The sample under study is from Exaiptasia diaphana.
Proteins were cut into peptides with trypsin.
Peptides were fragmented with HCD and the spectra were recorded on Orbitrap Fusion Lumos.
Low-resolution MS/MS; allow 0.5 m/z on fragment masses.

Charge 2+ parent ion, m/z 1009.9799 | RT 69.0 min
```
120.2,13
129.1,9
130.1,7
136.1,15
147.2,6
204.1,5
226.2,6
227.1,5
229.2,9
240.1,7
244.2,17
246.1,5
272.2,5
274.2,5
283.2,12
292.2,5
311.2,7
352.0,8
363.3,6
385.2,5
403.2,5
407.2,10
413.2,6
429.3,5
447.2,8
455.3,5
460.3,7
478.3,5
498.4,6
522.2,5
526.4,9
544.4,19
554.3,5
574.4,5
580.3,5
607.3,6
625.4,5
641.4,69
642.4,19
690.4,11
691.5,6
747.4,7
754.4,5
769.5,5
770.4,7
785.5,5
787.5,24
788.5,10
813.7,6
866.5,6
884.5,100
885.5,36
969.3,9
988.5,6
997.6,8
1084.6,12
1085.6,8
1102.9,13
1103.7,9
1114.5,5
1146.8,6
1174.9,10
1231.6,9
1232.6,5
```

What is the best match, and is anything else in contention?
YFSGFDAFSLPPPAYDPK
ID confidence: 0.98

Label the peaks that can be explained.
120.2 Imm-F
129.1 y1-H2O
147.2 y1
226.2 y2-H2O
244.2 y2
283.2 a2
311.2 b2
455.3 b4
522.2 y4
574.4 a5
690.4 y6
691.5 y6 M+1
769.5 y7-H2O
787.5 y7
866.5 y8-H2O
884.5 y8
885.5 y8 M+1
997.6 y9
1084.6 y10
1085.6 y10 M+1
1231.6 y11
1232.6 b11